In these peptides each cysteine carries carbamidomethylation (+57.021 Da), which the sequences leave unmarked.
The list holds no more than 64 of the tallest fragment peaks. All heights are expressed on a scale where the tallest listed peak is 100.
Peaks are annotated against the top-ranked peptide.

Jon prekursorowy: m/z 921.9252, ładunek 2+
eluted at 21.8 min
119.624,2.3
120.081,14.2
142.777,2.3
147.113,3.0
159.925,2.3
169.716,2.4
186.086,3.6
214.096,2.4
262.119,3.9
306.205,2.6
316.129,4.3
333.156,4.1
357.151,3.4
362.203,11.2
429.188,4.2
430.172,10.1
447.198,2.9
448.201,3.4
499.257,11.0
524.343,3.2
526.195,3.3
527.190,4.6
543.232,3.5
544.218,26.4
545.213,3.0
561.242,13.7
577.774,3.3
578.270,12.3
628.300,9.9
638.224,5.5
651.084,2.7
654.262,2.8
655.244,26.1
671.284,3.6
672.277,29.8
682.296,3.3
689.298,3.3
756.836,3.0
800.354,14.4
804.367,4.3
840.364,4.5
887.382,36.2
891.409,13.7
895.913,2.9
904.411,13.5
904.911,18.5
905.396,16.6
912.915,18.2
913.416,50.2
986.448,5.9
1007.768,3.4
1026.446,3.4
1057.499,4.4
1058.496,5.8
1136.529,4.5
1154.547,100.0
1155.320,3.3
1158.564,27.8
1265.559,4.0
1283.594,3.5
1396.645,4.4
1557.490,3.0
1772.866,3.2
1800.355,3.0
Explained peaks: 120.081 (immonium F) | 147.113 (y1) | 186.086 (b2) | 262.119 (internal-FN) | 316.129 (b3-17) | 333.156 (b3) | 357.151 (internal-NNQ) | 362.203 (y4) | 429.188 (b4-18) | 430.172 (b4-17) | 447.198 (b4) | 499.257 (y5) | 543.232 (b5-18) | 544.218 (b5-17) | 561.242 (b5) | 577.774 (y12(2+)) | 628.300 (y6) | 671.284 (b6-18) | 672.277 (b6-17) | 689.298 (b6) | 800.354 (y8) | 840.364 (b8-17) | 887.382 (y9) | 912.915 (prec-18(2+)) | 913.416 (prec-17(2+)) | 986.448 (y10) | 1057.499 (y11) | 1058.496 (y11+i) | 1136.529 (y12-18) | 1154.547 (y12) | 1265.559 (y13-17) | 1396.645 (y14)
Best candidate: QGFNNQPAVSGDEHGSAK - very strong
Modifications: none
Elemental formula: C76H115N25O29
Explained intensity: 67%
Backbone bonds with an ion: 13 of 17
Protein match: Mediator of RNA polymerase II transcription subunit 12 (MED12, Q93074)
Taxon: Homo sapiens
Neutral mass: 1841.836 Da
Residues whose order the peaks leave open: Q1-G2, G11-D12, G15-A17

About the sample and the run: The analysed material came from Homo sapiens. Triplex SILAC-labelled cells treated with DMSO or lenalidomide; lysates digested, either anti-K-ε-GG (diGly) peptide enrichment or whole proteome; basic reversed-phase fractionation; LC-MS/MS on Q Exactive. The sample: extract: whole proteome; method: triplex SILAC (light/medium/heavy), basic reversed-phase fractionation, Q Exactive; silac mix: light DMSO, medium lenalidomide 1 uM, heavy lenalidomide 10 uM; fraction: 09. Proteolysis was carried out with trypsin. Fragmentation = HCD.